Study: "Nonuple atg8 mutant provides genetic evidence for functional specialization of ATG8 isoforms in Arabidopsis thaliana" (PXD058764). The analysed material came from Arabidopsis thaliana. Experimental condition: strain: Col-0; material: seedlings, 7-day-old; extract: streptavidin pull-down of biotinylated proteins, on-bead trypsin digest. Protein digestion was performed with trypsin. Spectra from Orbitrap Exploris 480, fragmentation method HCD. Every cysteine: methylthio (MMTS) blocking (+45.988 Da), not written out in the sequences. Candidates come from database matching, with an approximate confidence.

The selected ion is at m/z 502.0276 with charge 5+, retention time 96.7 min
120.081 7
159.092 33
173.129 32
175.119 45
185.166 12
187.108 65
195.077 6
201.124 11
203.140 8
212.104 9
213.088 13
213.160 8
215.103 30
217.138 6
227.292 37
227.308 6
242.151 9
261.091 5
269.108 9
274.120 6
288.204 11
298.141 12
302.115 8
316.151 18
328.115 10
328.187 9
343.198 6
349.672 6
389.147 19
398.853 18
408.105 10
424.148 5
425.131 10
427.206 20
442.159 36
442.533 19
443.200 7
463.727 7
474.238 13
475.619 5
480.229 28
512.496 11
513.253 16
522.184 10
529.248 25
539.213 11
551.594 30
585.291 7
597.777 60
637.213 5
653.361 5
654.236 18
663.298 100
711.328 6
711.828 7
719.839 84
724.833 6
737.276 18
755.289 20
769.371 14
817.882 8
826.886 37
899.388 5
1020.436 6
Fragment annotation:
175.119,y1
427.206,y3
349.672,y5^2
463.727,y7^2
529.248,y8^2
597.777,y9^2
398.853,y9^3
663.298,y10^2
442.533,y10^3
719.839,y11^2
480.229,y11^3
769.371,y12^2
513.253,y12^3
826.886,y13^2
551.594,y13^3
212.104,b2
442.159,b4
539.213,b5
654.236,b6
755.289,b7
711.328,y11-17^2
817.882,y13-18^2
195.077,b2-17
424.148,b4-18
425.131,b4-17
522.184,b5-17
637.213,b6-17
737.276,b7-18
173.129,TV-28 internal
185.166,VI-28 internal
187.108,VD-28 internal
201.124,TV internal
213.088,PD internal
213.160,VI internal
215.103,VD internal
269.108,MH internal
298.141,DTV-18 internal
316.151,DTV internal
328.115,PDD internal
328.187,DVI internal
711.828,y11-17^2 isotope
Candidate peptides:
#1 NPDDPDTVDVIMHMLDRDHDR, 0.95
Molecular formula: C102H160N32O38S2
Precursor mass error: +0.1 ppm
Matched intensity: 79%
Cleavages seen: 15 of 20
Neutral mass: 2505.102 Da
Residues whose order the peaks leave open: N1-P2, L15-D16, R17-D18, H19-D20